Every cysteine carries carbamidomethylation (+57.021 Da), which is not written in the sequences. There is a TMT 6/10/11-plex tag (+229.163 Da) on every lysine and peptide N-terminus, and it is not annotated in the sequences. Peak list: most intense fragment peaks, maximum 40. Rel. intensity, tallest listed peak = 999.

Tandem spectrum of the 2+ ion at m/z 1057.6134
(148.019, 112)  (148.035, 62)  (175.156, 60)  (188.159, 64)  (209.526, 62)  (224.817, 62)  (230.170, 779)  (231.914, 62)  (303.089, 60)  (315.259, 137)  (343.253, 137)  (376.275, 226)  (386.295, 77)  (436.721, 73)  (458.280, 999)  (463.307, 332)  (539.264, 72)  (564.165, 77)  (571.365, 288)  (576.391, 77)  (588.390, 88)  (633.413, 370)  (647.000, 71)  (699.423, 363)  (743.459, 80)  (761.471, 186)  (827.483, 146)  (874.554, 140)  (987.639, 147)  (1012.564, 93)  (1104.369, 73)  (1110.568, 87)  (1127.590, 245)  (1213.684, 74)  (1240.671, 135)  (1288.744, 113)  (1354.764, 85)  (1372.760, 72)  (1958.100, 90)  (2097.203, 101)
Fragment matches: 376.275 y1, 463.307 y2, 576.391 y3, 633.413 y4, 761.471 y5, 874.554 y6, 987.639 y7, 343.253 b1, 458.280 b2, 571.365 b3, 699.423 b4, 827.483 b5, 1012.564 b7, 1127.590 b8, 1240.671 b9, 743.459 y5-H2O, 1110.568 b8-NH3, 315.259 a1, 230.170 cleaved tag
Possible identities:
#1 LDLQQGQDLLQGLSK: 99%
Calculated monoisotopic mass: 2113.2149 Da | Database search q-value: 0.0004 | Protein: Putative helicase MOV-10 (Mov10, P23249) | Organism: Mus musculus | Observed mass: 2113.212 Da | Order taken from the database: G6-Q7

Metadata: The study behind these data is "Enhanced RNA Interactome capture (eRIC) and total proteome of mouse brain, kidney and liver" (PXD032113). Origin (species): Mus musculus. Sample conditions: strain: C57BL/6J; genotype: wild type. Cleaved with trypsin. Acquisition instrument: Orbitrap Fusion Lumos.